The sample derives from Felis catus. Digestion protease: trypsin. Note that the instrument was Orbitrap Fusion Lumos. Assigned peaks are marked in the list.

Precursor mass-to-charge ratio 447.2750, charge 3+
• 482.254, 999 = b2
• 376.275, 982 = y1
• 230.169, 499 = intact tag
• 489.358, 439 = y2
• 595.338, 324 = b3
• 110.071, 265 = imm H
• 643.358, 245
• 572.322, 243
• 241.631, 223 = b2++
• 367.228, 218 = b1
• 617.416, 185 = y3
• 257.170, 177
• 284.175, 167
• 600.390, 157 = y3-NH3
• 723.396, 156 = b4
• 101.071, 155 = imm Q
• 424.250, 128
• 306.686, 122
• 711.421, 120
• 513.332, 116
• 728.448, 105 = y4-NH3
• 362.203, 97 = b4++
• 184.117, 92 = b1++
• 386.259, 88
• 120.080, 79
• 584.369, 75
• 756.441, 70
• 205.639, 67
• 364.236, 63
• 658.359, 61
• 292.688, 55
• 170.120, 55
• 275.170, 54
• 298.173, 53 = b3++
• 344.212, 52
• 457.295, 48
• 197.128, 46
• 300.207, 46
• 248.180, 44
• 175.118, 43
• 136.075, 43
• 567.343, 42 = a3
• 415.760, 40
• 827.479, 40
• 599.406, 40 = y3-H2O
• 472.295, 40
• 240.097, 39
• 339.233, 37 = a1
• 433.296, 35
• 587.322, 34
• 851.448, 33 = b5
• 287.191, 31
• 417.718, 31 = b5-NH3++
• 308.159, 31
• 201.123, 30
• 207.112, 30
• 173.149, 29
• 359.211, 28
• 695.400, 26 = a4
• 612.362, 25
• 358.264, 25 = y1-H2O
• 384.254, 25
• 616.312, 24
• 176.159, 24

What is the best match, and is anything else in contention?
{"[TMT6plex]-HDLQQLK[TMT6plex]": "99%"}

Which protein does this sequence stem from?
Family with sequence similarity 114 member A2 (FAM114A2, A0ABI7X1I5), residues 356 to 362.